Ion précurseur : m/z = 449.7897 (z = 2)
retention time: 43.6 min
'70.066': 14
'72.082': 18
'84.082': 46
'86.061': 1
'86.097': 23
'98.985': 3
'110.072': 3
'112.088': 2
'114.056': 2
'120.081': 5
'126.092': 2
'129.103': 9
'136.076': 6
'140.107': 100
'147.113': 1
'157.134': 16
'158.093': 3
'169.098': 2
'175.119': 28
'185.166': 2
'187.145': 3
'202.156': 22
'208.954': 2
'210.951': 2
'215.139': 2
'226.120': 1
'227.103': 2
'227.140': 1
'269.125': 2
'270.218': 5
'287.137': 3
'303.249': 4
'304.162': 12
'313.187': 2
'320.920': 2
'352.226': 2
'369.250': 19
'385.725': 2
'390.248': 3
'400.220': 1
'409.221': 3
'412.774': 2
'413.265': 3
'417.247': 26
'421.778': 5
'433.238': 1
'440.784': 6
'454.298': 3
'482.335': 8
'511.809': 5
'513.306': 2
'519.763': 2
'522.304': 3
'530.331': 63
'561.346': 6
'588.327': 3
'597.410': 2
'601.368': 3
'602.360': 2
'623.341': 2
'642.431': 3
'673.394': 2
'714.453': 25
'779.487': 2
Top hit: IK[Propionyl]ALLER
Confidence in the match: probable
Modified residues: propionylation on K2; Calculated mass: 897.5648 Da; Mass error: +0.1 ppm; Matched intensity: 37%; Bonds covered: 5 of 6; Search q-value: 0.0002; Stretches of unproven order: I1-K2
Interpreted peaks: 175.119 y1; 304.162 y2; 417.247 y3; 530.331 y4; 601.368 y5; 369.250 b3; 482.335 b4; 158.093 y1-NH3; 287.137 y2-NH3; 400.220 y3-NH3; 513.306 y4-NH3; 352.226 b3-NH3; 270.218 a2; 440.784 prec-H2O 2+; 86.097 immonium L/I; 112.088 immonium R-NH3

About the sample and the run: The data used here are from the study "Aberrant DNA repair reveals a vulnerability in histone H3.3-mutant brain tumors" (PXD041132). The origin of the sample is Homo sapiens. Sample conditions: strain: U2OS; material: cells (histone gel bands from total extract). Digestion was done with trypsin. The peptide ions were fragmented by HCD; the mass spectrometer was Q Exactive HF.